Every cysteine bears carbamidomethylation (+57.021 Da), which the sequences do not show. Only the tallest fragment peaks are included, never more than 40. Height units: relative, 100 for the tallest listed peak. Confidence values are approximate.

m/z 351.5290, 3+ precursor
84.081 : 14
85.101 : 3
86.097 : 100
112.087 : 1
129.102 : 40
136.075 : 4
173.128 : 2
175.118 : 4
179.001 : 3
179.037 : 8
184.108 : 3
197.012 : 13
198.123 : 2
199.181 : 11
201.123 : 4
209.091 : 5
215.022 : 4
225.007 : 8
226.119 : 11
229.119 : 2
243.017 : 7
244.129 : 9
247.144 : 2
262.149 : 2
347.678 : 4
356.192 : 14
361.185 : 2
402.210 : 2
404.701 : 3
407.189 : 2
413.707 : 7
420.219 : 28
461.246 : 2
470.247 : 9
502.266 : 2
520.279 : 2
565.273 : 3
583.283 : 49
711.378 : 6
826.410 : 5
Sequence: LLDKYGTSR [0.99]
Modifications: none; Intensity explained: 72%; Bond coverage: 7 of 8; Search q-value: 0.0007; Order not shown by the fragments: G6-T7
Matched peaks:
84.081	imm. K-17
86.097	imm. L/I
112.087	imm. R-17
136.075	imm. Y
175.118	y1
199.181	a2
201.123	int LD-28
229.119	int LD
244.129	int DK
262.149	y2
347.678	y6-17^2
356.192	y6^2
402.210	y4-18
404.701	y7-18^2
407.189	int DKY
413.707	y7^2
420.219	y4
461.246	y8-18^2
470.247	y8^2
520.279	int LDKY
565.273	y5-18
583.283	y5
711.378	y6
826.410	y7

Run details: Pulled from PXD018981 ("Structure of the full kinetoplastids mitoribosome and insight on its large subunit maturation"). The study covers Leishmania tarentolae and Trypanosoma cruzi cruzi. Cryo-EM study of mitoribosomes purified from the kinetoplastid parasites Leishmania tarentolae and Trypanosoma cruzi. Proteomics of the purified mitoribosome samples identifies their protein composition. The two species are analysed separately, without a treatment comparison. Protease used: trypsin. Acquired on Q Exactive.